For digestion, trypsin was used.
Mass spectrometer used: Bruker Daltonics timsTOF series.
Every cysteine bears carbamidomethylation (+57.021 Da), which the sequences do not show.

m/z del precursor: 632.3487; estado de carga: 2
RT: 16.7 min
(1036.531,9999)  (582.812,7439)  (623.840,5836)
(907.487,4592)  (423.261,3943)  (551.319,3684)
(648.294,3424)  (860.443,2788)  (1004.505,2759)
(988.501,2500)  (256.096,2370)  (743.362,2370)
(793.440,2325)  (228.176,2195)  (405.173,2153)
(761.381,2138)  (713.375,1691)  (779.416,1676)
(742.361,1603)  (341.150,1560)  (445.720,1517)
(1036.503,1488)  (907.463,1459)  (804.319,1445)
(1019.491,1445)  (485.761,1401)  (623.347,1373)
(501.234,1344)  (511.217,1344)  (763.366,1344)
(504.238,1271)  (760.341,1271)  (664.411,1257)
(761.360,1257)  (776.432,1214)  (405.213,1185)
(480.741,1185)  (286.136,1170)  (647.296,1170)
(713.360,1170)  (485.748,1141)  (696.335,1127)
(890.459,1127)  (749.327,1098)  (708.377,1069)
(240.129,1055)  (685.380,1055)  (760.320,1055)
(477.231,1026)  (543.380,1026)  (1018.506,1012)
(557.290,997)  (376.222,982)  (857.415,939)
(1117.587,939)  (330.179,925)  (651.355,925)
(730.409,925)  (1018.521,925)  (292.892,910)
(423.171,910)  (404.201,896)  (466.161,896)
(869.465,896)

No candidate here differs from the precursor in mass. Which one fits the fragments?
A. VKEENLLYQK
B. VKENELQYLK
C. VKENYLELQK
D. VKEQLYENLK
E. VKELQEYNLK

Answer: B

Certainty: 0.99
Ions assigned: 1036.531: y8, 582.812: y9++, 623.840: precursor-NH3++, 907.487: y7, 423.261: y3, 551.319: y4, 1004.505: b8, 793.440: y6, 713.375: b6, 1019.491: y8-NH3, 623.347: precursor-H2O++, 501.234: int KENE, 664.411: y5, 405.213: int LQY, 890.459: y7-NH3, 1117.587: b9, 1018.521: y8-H2O